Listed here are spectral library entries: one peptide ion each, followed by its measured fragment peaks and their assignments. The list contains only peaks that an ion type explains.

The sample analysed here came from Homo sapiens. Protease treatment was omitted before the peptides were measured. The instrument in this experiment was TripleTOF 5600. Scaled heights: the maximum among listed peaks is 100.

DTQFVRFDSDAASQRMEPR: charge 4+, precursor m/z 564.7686
- mz: 120.082, intensity: 5, annotation: immonium F
- mz: 189.084, intensity: 14, annotation: a2
- mz: 199.069, intensity: 13, annotation: b2-H2O
- mz: 255.145, intensity: 8, annotation: y2-NH3
- mz: 272.171, intensity: 57, annotation: y2
- mz: 327.128, intensity: 9, annotation: b3-H2O
- mz: 345.150, intensity: 5, annotation: b3
- mz: 532.255, intensity: 4, annotation: y4
- mz: 560.528, intensity: 6, annotation: parent-NH3++++
- mz: 680.665, intensity: 7, annotation: y17+++
- mz: 755.354, intensity: 4, annotation: y13++
- mz: 755.843, intensity: 4, annotation: y13++ iso1
- mz: 886.406, intensity: 7, annotation: y7-NH3
- mz: 974.506, intensity: 4, annotation: y8
- mz: 1045.531, intensity: 23, annotation: y9
- mz: 1160.557, intensity: 8, annotation: y10
- mz: 1247.606, intensity: 17, annotation: y11
- mz: 1362.630, intensity: 7, annotation: y12
- mz: 1491.668, intensity: 5, annotation: y13-H2O
- mz: 1665.796, intensity: 16, annotation: y14
- mz: 1764.831, intensity: 39, annotation: y15
- mz: 1911.922, intensity: 100, annotation: y16
- mz: 2021.966, intensity: 9, annotation: y17-H2O
- mz: 2039.979, intensity: 98, annotation: y17
Confidence in the match: very strong, 99%

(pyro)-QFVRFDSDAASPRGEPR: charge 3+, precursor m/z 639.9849
- mz: 175.114, intensity: 9, annotation: y1
- mz: 272.173, intensity: 100, annotation: y2
- mz: 391.203, intensity: 8, annotation: y7-NH3++
- mz: 694.368, intensity: 12, annotation: y6-NH3
- mz: 776.369, intensity: 10, annotation: b6
- mz: 781.413, intensity: 12, annotation: y7-NH3
- mz: 823.877, intensity: 20, annotation: b15++
- mz: 852.461, intensity: 7, annotation: y8-NH3
- mz: 940.494, intensity: 9, annotation: y9
- mz: 978.434, intensity: 30, annotation: b8
- mz: 1049.477, intensity: 13, annotation: b9
- mz: 1120.491, intensity: 8, annotation: b10
- mz: 1142.519, intensity: 8, annotation: y11
- mz: 1207.541, intensity: 8, annotation: b11
- mz: 1404.643, intensity: 11, annotation: y13
- mz: 1618.762, intensity: 26, annotation: a15
- mz: 1646.762, intensity: 60, annotation: b15
Confidence in the match: very strong, 99%

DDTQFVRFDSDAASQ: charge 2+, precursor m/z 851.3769
- mz: 147.077, intensity: 15, annotation: y1
- mz: 234.108, intensity: 37, annotation: y2
- mz: 274.102, intensity: 11, annotation: internal-SDA
- mz: 314.099, intensity: 12, annotation: b3-H2O
- mz: 332.110, intensity: 6, annotation: b3
- mz: 460.160, intensity: 11, annotation: b4
- mz: 539.270, intensity: 8, annotation: y10-H2O++
- mz: 589.220, intensity: 7, annotation: b5-H2O
- mz: 607.238, intensity: 15, annotation: b5
- mz: 689.300, intensity: 5, annotation: b6-NH3
- mz: 706.320, intensity: 11, annotation: b6
- mz: 769.344, intensity: 10, annotation: b14-H2O++
- mz: 845.407, intensity: 7, annotation: b7-NH3
- mz: 996.445, intensity: 19, annotation: y9
- mz: 1078.502, intensity: 6, annotation: y10-NH3
- mz: 1095.518, intensity: 24, annotation: y10
- mz: 1124.522, intensity: 20, annotation: b9
- mz: 1211.535, intensity: 14, annotation: b10
- mz: 1242.584, intensity: 16, annotation: y11
- mz: 1326.576, intensity: 80, annotation: b11
- mz: 1379.599, intensity: 17, annotation: b12-H2O
- mz: 1397.595, intensity: 62, annotation: b12
- mz: 1440.659, intensity: 54, annotation: a13
- mz: 1468.655, intensity: 100, annotation: b13
Confidence in the match: very strong, 99%